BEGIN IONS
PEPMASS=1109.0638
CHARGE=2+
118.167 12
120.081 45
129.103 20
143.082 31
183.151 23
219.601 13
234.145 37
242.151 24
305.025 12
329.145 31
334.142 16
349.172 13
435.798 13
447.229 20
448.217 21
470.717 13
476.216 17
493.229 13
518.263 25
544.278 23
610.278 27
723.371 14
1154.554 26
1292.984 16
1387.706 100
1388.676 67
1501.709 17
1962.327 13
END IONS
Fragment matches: 234.145 is y2 | 349.172 is y3 | 610.278 is y6 | 723.371 is y7 | 1387.706 is y12 | 143.082 is b2 | 329.145 is b4 | 476.216 is b5 | 129.103 is y1-H2O | 448.217 is a5 | 242.151 is internal LQ | 334.142 is internal ADF | 120.081 is imm(F)
First choice: AAADFLQIPLYQYLGGFN(+0.98)SK [90%]
Mods: deamidation on N18; Chemical formula: C105H153N23O30; Matched intensity: 56%; Bond coverage: 8 of 19; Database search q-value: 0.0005; From protein: Enolase (eno, P37869); Species: Bacillus subtilis; Neutral mass: 2216.113 Da; Order taken from the database: A3-D4, L6-I8, P9-Y13, G15-F17, S19-K20

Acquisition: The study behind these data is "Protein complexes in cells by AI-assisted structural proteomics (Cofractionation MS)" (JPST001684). Origin (species): Bacillus subtilis subsp. subtilis str. 168. Sample conditions: strain: 168. The proteins had been digested by trypsin. Spectrometer: Q Exactive.